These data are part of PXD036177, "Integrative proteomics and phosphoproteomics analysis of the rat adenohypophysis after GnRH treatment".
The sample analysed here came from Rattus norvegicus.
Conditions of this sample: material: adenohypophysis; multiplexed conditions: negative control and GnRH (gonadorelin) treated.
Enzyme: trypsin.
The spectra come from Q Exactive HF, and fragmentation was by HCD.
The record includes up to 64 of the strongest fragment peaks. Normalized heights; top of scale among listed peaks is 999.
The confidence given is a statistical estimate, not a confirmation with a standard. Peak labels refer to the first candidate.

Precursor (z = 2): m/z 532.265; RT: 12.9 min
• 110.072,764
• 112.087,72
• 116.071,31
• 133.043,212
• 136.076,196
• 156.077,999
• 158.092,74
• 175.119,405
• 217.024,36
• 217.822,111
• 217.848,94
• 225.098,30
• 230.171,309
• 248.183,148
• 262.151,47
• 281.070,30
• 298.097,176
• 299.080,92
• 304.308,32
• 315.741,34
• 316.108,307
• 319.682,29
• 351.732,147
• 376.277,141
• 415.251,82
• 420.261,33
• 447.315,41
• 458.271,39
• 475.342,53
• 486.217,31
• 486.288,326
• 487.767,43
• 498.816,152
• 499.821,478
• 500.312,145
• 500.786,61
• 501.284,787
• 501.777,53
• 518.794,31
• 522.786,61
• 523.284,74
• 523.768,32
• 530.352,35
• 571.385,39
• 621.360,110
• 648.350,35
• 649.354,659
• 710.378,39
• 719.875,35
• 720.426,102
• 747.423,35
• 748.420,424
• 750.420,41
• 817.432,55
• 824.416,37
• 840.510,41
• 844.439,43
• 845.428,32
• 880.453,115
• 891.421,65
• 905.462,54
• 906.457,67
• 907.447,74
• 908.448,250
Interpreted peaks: {"156.077": "y1 +H", "316.108": "y2 +C[Carbamidomethyl]", "415.251": "b2 +[TMT6plex]-GQ", "486.288": "b3 +A", "649.354": "b4 +Y", "748.420": "b5 +V", "908.448": "b6 +C[Carbamidomethyl]", "298.097": "y2-H2O", "891.421": "b6-NH3", "621.360": "a4", "720.426": "a5", "880.453": "a6", "110.072": "immonium H", "133.043": "immonium C(cam)", "136.076": "immonium Y", "230.171": "cleaved tag"}
Top hit: [TMT6plex]-GQAYVC[Carbamidomethyl]H (probable, 95%)
Modified residues: a TMT 6/10/11-plex tag on the N-terminus and carbamidomethylation on C6; Elemental formula: C43[13C]4H71N12[15N]O13S; Monoisotopic mass: 1062.5120 Da; Share of listed intensity explained: 54%; Bonds covered: 5 of 6; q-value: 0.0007; Specificity: one end was not made by the enzyme; Order not fixed by the main ion series: G1-Q2